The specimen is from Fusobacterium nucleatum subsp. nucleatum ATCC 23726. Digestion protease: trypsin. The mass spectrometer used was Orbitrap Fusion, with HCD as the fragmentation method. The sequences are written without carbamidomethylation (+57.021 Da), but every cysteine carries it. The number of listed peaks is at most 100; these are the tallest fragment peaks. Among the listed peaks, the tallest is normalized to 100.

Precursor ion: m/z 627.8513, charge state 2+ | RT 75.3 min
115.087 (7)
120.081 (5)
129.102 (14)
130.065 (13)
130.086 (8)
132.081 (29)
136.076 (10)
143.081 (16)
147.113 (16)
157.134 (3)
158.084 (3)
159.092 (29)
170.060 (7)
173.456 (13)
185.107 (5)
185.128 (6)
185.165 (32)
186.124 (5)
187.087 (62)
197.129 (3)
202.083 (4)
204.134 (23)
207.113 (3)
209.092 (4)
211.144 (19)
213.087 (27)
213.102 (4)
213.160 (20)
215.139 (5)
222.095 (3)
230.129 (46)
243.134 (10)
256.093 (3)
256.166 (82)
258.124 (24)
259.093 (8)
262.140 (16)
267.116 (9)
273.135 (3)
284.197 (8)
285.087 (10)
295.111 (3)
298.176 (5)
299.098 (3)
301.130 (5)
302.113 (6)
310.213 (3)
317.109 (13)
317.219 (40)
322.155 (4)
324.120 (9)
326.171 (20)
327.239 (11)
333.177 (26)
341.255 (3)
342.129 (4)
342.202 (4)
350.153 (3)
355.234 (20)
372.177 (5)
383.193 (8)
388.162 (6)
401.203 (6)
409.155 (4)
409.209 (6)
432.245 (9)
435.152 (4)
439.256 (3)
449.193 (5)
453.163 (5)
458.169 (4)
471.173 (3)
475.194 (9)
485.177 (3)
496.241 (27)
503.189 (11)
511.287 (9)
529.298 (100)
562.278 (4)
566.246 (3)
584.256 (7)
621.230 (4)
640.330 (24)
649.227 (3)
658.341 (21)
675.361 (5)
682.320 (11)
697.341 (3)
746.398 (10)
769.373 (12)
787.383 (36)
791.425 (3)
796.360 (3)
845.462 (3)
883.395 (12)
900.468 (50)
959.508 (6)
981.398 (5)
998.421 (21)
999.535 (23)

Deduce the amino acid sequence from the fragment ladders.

The precursor has m/z 627.8513 and charge 2+, which gives a neutral mass of 1253.688 Da.

y series, reading in from the C-terminus, initial value water plus a proton (19.018):
y1 147.113: +128.095 = K
y2 204.134: +57.021 = G
y3 317.219: +113.085 = L/I
y4 432.245: +115.026 = D
y5 529.298: +97.053 = P
y6 658.341: +129.043 = E
y7 787.383: +129.042 = E
y8 900.468: +113.085 = L/I
y9 999.535: +99.067 = V
Step from the final y ion to the whole peptide (MH+): 255.16 = maybe R + V; order not shown

b ladder from the N-terminus, baseline proton = 1.007:
b2 143.081: +142.074 = possibly A + A
b3 256.166: +113.085 = L/I
b4 355.234: +99.068 = V

That gives <142.074>LVLEEPDLGK; these steps do not settle the rest. L stands for leucine or isoleucine, which have the same mass.

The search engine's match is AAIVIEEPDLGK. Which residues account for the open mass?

142.074: AA, 142.074 by calculation
Whole peptide: calculated 1253.687 Da, measured 1253.688.

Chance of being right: 99%
Labelled peaks:
115.09  a2
129.10  y1-18
130.09  y1-17
143.08  b2
147.11  y1
186.12  y2-18
204.13  y2
256.17  b3
284.20  internal-AIV
317.22  y3
324.12  internal-EPD-18
326.17  internal-PDL
327.24  a4
342.13  internal-EPD
342.20  internal-VIE
355.23  b4
372.18  internal-IEE
383.19  internal-PDLG
432.25  y4
471.17  internal-EEPD
511.29  y5-18
529.30  y5
640.33  y6-18
658.34  y6
769.37  y7-18
787.38  y7
900.47  y8
999.54  y9
Likely co-fragmented peptide: AWDSNWYADK/2 at m/z 628.27, with b2 258.12, y2 262.14, y3 333.18, y4 496.24, y5 682.32, y6 796.36, y7 883.40, y8 998.42